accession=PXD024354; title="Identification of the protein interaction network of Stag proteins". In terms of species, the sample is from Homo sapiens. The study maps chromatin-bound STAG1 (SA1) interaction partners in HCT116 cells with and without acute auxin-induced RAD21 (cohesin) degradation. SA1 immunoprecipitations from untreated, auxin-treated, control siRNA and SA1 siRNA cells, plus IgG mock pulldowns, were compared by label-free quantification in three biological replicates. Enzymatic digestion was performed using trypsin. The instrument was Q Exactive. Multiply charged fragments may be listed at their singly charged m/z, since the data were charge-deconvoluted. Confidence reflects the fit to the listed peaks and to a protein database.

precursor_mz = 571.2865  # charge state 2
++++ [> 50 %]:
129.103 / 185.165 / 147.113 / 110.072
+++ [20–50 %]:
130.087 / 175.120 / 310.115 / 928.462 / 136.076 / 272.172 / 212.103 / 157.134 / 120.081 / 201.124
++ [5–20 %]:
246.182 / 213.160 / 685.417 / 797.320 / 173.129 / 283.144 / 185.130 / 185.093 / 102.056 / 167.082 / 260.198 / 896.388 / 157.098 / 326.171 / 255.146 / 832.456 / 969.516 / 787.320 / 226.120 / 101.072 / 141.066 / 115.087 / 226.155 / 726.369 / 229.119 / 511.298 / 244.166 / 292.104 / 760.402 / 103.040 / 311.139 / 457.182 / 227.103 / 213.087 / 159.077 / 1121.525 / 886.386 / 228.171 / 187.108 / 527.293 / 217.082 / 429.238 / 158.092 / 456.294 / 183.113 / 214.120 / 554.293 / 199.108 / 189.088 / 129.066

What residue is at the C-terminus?
K, lysine.

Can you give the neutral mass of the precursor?
The expression (m/z − 1.00728) × 2 evaluates to 1140.558 Da.

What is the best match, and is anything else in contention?
DGHFNPEVVK
Confidence: firm, 99%
Alternative assignments: none

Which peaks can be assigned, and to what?
102.056: imm. E; 110.072: imm. H; 120.081: imm. F; 129.103: y1-H2O; 130.087: y1-NH3; 147.113: y1; 228.171: y2-H2O; 246.182: y2; 292.104: b3-H2O; 310.115: b3; 326.171: internal PEV; 457.182: b4; 797.320: b7; 832.456: y7; 896.388: b8; 969.516: y8

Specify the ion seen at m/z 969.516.
Ion: y8. m/z: 969.516. Corresponds to the last 8 residues (HFNPEVVK), charge 1+.

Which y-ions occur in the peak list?
y1, y2, y7 and y8.